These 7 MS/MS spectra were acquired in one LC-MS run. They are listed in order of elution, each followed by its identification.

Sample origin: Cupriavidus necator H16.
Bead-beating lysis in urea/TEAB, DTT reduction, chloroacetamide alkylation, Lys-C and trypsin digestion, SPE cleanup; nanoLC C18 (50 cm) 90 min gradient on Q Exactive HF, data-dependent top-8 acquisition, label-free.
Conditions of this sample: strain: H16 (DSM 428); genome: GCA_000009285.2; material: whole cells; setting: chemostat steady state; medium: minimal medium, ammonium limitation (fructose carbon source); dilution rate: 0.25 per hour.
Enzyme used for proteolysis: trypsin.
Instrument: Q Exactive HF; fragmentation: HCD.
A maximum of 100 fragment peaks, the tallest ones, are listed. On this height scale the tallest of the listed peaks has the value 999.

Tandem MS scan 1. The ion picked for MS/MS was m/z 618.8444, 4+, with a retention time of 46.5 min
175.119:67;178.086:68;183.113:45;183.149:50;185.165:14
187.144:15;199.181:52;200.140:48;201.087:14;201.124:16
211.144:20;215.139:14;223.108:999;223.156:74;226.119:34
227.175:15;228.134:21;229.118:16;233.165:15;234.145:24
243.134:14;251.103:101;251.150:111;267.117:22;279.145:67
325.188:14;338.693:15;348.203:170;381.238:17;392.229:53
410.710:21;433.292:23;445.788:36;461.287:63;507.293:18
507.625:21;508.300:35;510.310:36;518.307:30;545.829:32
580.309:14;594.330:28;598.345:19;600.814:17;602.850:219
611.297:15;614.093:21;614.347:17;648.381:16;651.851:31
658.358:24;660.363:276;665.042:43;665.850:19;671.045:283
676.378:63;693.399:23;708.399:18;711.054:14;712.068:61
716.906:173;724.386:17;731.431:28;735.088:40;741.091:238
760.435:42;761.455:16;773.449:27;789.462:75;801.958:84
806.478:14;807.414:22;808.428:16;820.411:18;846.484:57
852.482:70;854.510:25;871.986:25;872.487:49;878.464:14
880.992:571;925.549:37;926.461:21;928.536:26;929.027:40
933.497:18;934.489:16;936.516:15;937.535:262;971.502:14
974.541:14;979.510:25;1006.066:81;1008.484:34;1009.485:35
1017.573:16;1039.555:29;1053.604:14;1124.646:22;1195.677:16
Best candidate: SYPIHIGTGLLDNAELLRPHVR with an M+1 precursor (confidence 99%)
Mods: none | Molecular formula: C111H179N33O31 | Bonds covered: 15 of 21 | Taxon: Cupriavidus necator
Peak labels: y(1) (175.119), PI-CO internal (183.149), LL-CO internal (199.181), AE internal (201.087), LD-CO internal (201.124), PI internal (211.144), EL-CO internal (215.139), a(2) (223.108), IH-CO internal (223.156), LL internal (227.175), LD internal (229.118), EL internal (243.134), b(2) (251.103), IH internal (251.150), PIH internal (348.203), y(7)^2 (445.788), PIHI internal (461.287), y(4) (508.300), y(8)^2 (510.310), PIHIG internal (518.307), y(9)^2 (545.829), y(10)^2 (602.850), prec-H2O^4 (614.093), prec-H2O^4 M+1 (614.347), y(11)-NH3^2 (651.851), y(11)^2 (660.363), y(18)^3 (671.045), y(12)-NH3^2 (708.399), y(12)^2 (716.906), y(20)^3 (741.091), y(13)^2 (773.449), y(14)^2 (801.958), y(15)^2 (852.482), y(16)-H2O^2 (871.986), y(16)-NH3^2 (872.487), y(16)^2 (880.992), y(17)-H2O^2 (928.536), y(17)-NH3^2 (929.027), y(17)^2 (937.535), y(18)^2 (1006.066), b(10) (1039.555), y(19)-H2O^2 (1053.604)

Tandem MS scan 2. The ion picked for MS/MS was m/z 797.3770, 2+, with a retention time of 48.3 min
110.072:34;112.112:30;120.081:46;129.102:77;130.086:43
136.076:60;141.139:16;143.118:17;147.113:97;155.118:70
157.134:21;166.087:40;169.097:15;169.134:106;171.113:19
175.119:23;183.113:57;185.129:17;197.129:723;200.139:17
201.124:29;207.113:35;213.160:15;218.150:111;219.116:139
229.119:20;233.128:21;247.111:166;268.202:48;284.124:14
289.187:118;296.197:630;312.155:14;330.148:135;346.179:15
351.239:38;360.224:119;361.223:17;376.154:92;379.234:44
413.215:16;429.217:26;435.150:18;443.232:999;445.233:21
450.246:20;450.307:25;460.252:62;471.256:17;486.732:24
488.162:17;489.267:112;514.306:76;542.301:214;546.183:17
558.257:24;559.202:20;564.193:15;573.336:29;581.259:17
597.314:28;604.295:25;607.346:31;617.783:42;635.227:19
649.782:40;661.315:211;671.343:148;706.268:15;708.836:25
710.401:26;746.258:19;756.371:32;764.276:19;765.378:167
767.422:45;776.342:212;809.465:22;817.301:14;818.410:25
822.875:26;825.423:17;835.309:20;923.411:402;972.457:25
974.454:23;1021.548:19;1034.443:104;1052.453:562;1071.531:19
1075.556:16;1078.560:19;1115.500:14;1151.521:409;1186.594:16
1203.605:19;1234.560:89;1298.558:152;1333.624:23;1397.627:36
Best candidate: (+26)-IGVM(ox)VEFDGDEAAAK (confidence 90%)
Mods: an acetaldehyde adduct on the N-terminus and oxidation on M4 | Bonds covered: 13 of 14 | Taxon: Cupriavidus necator
Peak labels: a(1) (112.112), F immonium (120.081), y(1)-H2O (129.102), y(1)-NH3 (130.086), y(1) (147.113), a(2) (169.134), b(2) (197.129), y(2)-H2O (200.139), y(2)-NH3 (201.124), y(2) (218.150), VM(ox)-CO internal (219.116), VE internal (229.119), VM(ox) internal (247.111), a(3) (268.202), y(3) (289.187), b(3) (296.197), VM(ox)V internal (346.179), y(4) (360.224), M(ox)VE internal (376.154), b(4)-CH4SO (379.234), FDGD internal (435.150), b(4) (443.232), y(5)-H2O (471.256), y(5) (489.267), a(5) (514.306), b(5) (542.301), y(6) (604.295), b(6)-CH4SO (607.346), y(12)-CH4SO^2 (617.783), y(12)^2 (649.782), y(7) (661.315), b(6) (671.343), prec-CH4SO^2 (765.378), y(8) (776.342), b(7) (818.410), y(9) (923.411), b(9)-H2O (972.457), y(10)-H2O (1034.443), y(10) (1052.453), y(11) (1151.521), y(12)-CH4SO (1234.560), y(12) (1298.558), y(13)-CH4SO (1333.624), y(13) (1397.627)

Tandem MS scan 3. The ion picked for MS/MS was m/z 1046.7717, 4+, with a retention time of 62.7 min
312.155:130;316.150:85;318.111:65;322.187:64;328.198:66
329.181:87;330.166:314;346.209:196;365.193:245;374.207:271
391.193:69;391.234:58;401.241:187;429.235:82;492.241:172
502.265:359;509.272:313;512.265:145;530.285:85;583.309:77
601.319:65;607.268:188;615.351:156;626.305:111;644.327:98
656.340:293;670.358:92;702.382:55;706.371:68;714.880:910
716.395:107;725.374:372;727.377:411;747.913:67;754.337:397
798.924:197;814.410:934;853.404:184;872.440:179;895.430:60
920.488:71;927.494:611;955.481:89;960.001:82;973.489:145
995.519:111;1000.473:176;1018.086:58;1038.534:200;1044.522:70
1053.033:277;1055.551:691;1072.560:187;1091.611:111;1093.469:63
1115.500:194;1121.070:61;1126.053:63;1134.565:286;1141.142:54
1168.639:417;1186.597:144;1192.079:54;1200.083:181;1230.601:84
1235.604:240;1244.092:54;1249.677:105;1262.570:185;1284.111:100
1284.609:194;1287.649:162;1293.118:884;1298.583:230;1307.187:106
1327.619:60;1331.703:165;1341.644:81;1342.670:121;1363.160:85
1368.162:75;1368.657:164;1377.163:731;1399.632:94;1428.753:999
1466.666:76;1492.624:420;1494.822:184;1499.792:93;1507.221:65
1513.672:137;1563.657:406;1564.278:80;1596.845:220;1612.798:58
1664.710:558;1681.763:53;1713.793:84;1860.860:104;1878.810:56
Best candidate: VHQFNVFTVNTPVQHGLADYMADPAPYLQLSAFYQAK with an M+3 precursor (confidence 99%)
Mods: none | Molecular formula: C194H282N48O54S | Bonds covered: 27 of 36 | Taxon: Cupriavidus necator
Peak labels: MAD internal (318.111), y(3)-H2O (328.198), y(3)-NH3 (329.181), y(3) (346.209), b(3) (365.193), PYL internal (374.207), y(4)-NH3 (492.241), PYLQ internal (502.265), y(4) (509.272), b(4) (512.265), PYLQL internal (615.351), b(5) (626.305), b(11)^2 (644.327), y(5) (656.340), PAPYLQ internal (670.358), PYLQLS internal (702.382), y(12)-NH3^2 (706.371), y(12)^2 (714.880), b(6) (725.374), y(6) (727.377), y(14)^2 (798.924), y(7) (814.410), b(7) (872.440), y(8) (927.494), b(8)-H2O (955.481), b(17)^2 (960.001), b(8) (973.489), b(18)^2 (995.519), y(9)-NH3 (1038.534), b(19)-NH3^2 (1044.522), b(19)^2 (1053.033), y(9) (1055.551), b(9) (1072.560), b(20)-NH3^2 (1126.053), b(20)^2 (1134.565), y(10) (1168.639), b(10) (1186.597), b(21)^2 (1200.083), b(22)^2 (1235.604), b(23)-H2O^2 (1284.111), b(23)-NH3^2 (1284.609), b(11) (1287.649), b(23)^2 (1293.118), y(11) (1331.703), b(24)^2 (1341.644), b(25)-H2O^2 (1368.162), b(25)-NH3^2 (1368.657), b(25)^2 (1377.163), y(12) (1428.753), y(13) (1499.792), b(27)^2 (1507.221), y(14) (1596.845)

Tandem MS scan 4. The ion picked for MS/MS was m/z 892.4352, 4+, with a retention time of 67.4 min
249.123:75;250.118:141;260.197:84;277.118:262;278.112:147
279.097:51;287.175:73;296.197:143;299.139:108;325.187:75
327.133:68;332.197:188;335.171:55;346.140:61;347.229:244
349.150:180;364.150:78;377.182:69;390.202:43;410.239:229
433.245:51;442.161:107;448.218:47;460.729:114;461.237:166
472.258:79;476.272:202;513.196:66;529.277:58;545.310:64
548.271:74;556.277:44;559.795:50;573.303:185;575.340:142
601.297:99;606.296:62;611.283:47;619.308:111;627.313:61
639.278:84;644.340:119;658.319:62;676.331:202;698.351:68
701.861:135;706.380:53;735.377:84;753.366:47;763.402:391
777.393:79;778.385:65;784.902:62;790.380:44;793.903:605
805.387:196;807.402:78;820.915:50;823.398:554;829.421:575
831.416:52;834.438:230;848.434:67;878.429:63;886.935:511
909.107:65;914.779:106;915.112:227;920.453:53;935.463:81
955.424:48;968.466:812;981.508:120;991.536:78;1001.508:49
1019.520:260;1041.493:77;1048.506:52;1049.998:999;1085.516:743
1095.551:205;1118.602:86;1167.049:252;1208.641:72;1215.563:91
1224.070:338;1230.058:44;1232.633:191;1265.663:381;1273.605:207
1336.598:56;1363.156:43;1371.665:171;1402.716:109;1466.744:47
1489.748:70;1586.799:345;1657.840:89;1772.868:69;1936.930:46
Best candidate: ALFESAGFPVVNYAYYDAPSHGLNFAGMVESLK with an M+2 precursor (confidence 99%)
Mods: none | Molecular formula: C166H238N38O48S | Bonds covered: 29 of 32 | Taxon: Cupriavidus necator
Peak labels: FE-CO internal (249.123), NY-CO internal (250.118), y(2) (260.197), FE internal (277.118), NY internal (278.112), YD internal (279.097), PVV internal (296.197), YY-CO internal (299.139), YY internal (327.133), b(3) (332.197), FES-H2O internal (346.140), y(3) (347.229), NYA internal (349.150), FES internal (364.150), VNY internal (377.182), LFE internal (390.202), PVVN internal (410.239), a(4) (433.245), YYD internal (442.161), VNYA internal (448.218), b(4) (461.237), y(4) (476.272), AYYD internal (513.196), b(5) (548.271), PVVNY internal (573.303), y(5) (575.340), b(6)-H2O (601.297), PSHGLN internal (606.296), b(6) (619.308), PVVNYA internal (644.340), b(7)-H2O (658.319), b(7) (676.331), y(13)^2 (701.861), y(6) (706.380), y(7) (763.402), y(15)-H2O^2 (784.902), y(15)^2 (793.903), b(8)-H2O (805.387), y(16)-NH3^2 (820.915), b(8) (823.398), y(16)^2 (829.421), y(8) (834.438), y(17)-NH3^2 (878.429), y(17)^2 (886.935), y(25)^3 (914.779), y(25)^3 M+1 (915.112), b(9) (920.453), y(18)^2 (968.466), y(9) (981.508), b(10)-H2O (1001.508), b(10) (1019.520), y(19)-NH3^2 (1041.493), y(19)^2 (1049.998), y(20)^2 (1085.516), y(10) (1095.551), y(21)^2 (1167.049), y(11) (1208.641), y(22)-NH3^2 (1215.563), y(22)^2 (1224.070), b(12) (1232.633), y(12) (1265.663), y(23)^2 (1273.605), y(25)-NH3^2 (1363.156), y(25)^2 (1371.665), y(13) (1402.716), b(14) (1466.744), y(14) (1489.748), y(15) (1586.799), y(16) (1657.840), y(17) (1772.868)

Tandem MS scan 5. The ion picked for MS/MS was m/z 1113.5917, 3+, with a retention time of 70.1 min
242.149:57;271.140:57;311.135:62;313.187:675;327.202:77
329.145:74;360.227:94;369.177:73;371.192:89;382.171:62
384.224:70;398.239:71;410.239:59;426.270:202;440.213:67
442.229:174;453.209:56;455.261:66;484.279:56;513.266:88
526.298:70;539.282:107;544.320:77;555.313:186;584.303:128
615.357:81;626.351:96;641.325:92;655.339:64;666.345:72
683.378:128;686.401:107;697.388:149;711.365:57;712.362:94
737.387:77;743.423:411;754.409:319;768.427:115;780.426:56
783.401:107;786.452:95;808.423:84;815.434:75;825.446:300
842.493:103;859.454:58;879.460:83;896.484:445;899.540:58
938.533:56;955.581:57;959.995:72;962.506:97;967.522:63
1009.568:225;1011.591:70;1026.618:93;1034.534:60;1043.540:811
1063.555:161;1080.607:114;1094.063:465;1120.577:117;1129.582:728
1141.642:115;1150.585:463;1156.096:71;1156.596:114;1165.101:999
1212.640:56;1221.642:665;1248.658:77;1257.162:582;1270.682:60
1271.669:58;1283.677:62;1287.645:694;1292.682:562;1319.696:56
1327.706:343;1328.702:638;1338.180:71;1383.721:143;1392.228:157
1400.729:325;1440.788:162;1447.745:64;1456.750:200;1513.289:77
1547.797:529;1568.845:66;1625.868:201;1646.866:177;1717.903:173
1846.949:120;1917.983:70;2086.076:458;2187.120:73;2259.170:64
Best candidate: AQIIEQAAALAATPAAEAVFLHSTFEAAAQVAR with an M+1 precursor (confidence 99%)
Mods: none | Molecular formula: C149H237N41O46 | Bonds covered: 25 of 32
Peak labels: QI internal (242.149), QAA internal (271.140), EQA-H2O internal (311.135), b(3) (313.187), AAAL internal (327.202), EQA internal (329.145), VFL internal (360.227), PAAE internal (369.177), IEQ internal (371.192), b(4) (426.270), PAAEA internal (440.213), IEQA internal (442.229), QIIE internal (484.279), PAAEAV internal (539.282), y(5) (544.320), b(5) (555.313), y(6) (615.357), b(6)-NH3 (666.345), b(6) (683.378), y(7) (686.401), b(7)-NH3 (737.387), b(7) (754.409), b(8)-NH3 (808.423), y(8) (815.434), b(8) (825.446), y(16)^2 (859.454), b(9)-NH3 (879.460), b(9) (896.484), y(9) (962.506), b(10) (1009.568), y(20)-H2O^2 (1034.534), y(20)^2 (1043.540), y(10) (1063.555), b(11) (1080.607), y(21)^2 (1094.063), y(22)-H2O^2 (1120.577), y(22)^2 (1129.582), y(11) (1150.585), y(23)-H2O^2 (1156.096), y(23)-NH3^2 (1156.596), y(23)^2 (1165.101), y(24)-H2O^2 (1212.640), y(24)^2 (1221.642), y(25)-NH3^2 (1248.658), y(25)^2 (1257.162), y(26)-H2O^2 (1283.677), y(12) (1287.645), y(26)^2 (1292.682), y(27)-NH3^2 (1319.696), y(28)^2 (1392.228), y(13) (1400.729), y(29)-H2O^2 (1447.745), y(29)^2 (1456.750), y(30)^2 (1513.289), y(14) (1547.797), y(15) (1646.866), y(16) (1717.903), y(17) (1846.949), y(18) (1917.983), y(20) (2086.076), y(21) (2187.120)

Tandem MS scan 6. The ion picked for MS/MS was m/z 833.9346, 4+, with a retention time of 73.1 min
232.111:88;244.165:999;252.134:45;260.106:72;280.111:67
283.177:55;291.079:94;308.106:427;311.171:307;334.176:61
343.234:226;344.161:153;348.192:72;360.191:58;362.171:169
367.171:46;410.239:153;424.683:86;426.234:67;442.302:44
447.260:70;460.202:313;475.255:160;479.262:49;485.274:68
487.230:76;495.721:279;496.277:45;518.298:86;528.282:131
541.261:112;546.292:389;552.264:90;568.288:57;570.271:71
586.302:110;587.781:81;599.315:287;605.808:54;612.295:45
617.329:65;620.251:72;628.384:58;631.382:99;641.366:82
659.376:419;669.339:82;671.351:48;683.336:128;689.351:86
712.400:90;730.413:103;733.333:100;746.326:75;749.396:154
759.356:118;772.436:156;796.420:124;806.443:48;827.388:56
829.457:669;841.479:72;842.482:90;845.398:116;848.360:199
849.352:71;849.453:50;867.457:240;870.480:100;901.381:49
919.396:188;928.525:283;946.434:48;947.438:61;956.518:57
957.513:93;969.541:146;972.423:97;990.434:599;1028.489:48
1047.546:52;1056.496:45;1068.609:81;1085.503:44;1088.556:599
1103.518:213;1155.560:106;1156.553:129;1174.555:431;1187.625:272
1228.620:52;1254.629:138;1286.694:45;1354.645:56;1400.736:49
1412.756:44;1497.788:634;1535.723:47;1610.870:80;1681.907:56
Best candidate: FC(cam)PTGGIDAALAPTYLALPNVVC(cam)VGGSWVVPK with an M+3 precursor (confidence 99%)
Mods: carbamidomethylation on C2 and carbamidomethylation on C23 | Molecular formula: C153H237N37O42S2 | Bonds covered: 24 of 31 | Taxon: Cupriavidus necator
Peak labels: VC(cam)-CO internal (232.111), y(2) (244.165), VC(cam) internal (260.106), a(2) (280.111), b(2) (308.106), PNV internal (311.171), y(3) (343.234), PTY-H2O internal (344.161), YLA internal (348.192), PTY internal (362.171), PNVV internal (410.239), PTGGI internal (426.234), y(4) (442.302), PTYL internal (475.255), PTGGID internal (541.261), PTYLA internal (546.292), PNVVC(cam) internal (570.271), b(6) (620.251), y(5) (628.384), PTYLAL internal (659.376), PNVVC(cam)V internal (669.339), b(7) (733.333), y(14)^2 (749.396), y(7) (772.436), y(8) (829.457), b(8) (848.360), b(9)-H2O (901.381), b(9) (919.396), y(9) (928.525), b(10)-H2O (972.423), b(10) (990.434), b(11)-H2O (1085.503), y(10) (1088.556), b(11) (1103.518), b(12)-H2O (1156.553), b(12) (1174.555), y(11) (1187.625), y(12) (1286.694), b(14)-H2O (1354.645), y(13) (1400.736), y(28)^2 (1412.756), y(14) (1497.788), b(15) (1535.723), y(15) (1610.870), y(16) (1681.907)

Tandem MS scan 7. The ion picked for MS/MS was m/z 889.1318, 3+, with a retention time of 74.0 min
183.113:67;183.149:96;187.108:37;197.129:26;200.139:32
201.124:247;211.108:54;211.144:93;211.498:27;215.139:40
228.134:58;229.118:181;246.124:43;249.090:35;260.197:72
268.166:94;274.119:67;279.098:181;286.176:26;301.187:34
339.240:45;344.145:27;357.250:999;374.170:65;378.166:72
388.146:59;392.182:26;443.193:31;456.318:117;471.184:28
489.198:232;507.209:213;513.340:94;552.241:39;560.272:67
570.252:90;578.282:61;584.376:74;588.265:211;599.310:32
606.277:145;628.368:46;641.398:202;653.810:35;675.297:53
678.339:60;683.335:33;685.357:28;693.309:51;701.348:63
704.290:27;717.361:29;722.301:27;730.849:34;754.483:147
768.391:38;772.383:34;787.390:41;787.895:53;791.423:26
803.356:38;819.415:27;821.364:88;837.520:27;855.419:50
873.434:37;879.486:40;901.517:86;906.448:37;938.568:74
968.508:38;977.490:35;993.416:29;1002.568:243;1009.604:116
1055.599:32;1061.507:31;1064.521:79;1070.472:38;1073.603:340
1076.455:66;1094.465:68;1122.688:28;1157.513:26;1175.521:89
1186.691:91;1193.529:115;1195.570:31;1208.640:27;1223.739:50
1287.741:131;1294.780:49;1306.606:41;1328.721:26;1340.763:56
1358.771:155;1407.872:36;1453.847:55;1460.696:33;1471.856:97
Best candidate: EVYDVSGAGDTVIATLATM(ox)LGAGVPLK with an M+1 precursor (confidence 99%)
Mods: oxidation on M19 | Molecular formula: C117H194N28O40S | Bonds covered: 22 of 26 | Taxon: Cupriavidus necator
Peak labels: PL-CO internal (183.149), VS internal (187.108), VP internal (197.129), a(2) (201.124), b(2)-H2O (211.108), PL internal (211.144), TL internal (215.139), AGV internal (228.134), b(2) (229.118), TM(ox) internal (249.090), y(2) (260.197), IAT-H2O internal (268.166), YD internal (279.098), IAT internal (286.176), y(3)-H2O (339.240), y(3) (357.250), b(3)-H2O (374.170), VYD internal (378.166), b(3) (392.182), y(4) (456.318), b(4)-H2O (489.198), b(4) (507.209), y(5) (513.340), a(5) (578.282), y(6) (584.376), b(5)-H2O (588.265), b(5) (606.277), y(7) (641.398), b(6)-H2O (675.297), b(6) (693.309), y(8) (754.483), b(8)-H2O (803.356), b(8) (821.364), y(9)-CH4SO (837.520), y(9) (901.517), y(10)-CH4SO (938.568), b(10) (993.416), y(10) (1002.568), y(11)-CH4SO (1009.604), y(11)-H2O (1055.599), y(11) (1073.603), b(11)-H2O (1076.455), b(11) (1094.465), y(12)-CH4SO (1122.688), b(12)-H2O (1175.521), y(12) (1186.691), b(12) (1193.529), y(13)-CH4SO (1223.739), y(13) (1287.741), y(14)-CH4SO (1294.780), b(13) (1306.606), y(14)-H2O (1340.763), y(14) (1358.771), y(15)-H2O (1453.847), b(15)-H2O (1460.696), y(15) (1471.856)